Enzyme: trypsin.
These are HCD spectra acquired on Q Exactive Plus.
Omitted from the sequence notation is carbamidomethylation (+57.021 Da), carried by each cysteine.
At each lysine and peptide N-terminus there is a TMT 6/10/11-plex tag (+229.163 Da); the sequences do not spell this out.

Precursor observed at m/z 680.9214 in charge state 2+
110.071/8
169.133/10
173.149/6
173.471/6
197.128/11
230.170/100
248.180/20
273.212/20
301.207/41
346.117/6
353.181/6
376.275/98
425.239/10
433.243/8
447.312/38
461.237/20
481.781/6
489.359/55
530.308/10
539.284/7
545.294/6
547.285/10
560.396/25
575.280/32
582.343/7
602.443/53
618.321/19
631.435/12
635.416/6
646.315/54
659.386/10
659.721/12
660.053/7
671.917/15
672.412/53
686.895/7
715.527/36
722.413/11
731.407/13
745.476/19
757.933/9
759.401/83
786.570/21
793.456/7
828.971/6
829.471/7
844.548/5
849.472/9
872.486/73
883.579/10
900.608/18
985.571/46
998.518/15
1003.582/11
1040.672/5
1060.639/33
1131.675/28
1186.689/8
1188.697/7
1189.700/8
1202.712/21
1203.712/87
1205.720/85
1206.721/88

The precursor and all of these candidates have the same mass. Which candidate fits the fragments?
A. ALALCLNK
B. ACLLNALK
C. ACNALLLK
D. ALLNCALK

The peptide is ACNALLLK (C).

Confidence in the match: confident
Ions assigned: tag ion at 230.170 | a1 at 273.212 | b1 at 301.207 | internal CNA at 346.117 | y1 at 376.275 | a2 at 433.243 | b2 at 461.237 | y2 at 489.359 | a3 at 547.285 | b3 at 575.280 | y3 at 602.443 | a4 at 618.321 | b4 at 646.315 | p-H2O^2 at 671.917 | p-NH3^2 at 672.412 | y4 at 715.527 | a5 at 731.407 | b5 at 759.401 | y5 at 786.570 | b6 at 872.486 | y6-NH3 at 883.579 | y6 at 900.608 | b7 at 985.571 | y7 at 1060.639
Further peaks fit a co-eluting peptide: APM(ox)TPPGTPVVNALAK, charge 3, m/z 680.06; its peaks: y2 at 447.312 | b3 at 545.294 | y3 at 560.396 | y4 at 631.435 | y5 at 745.476 | y6 at 844.548 | b8 at 998.518 | y8 at 1040.672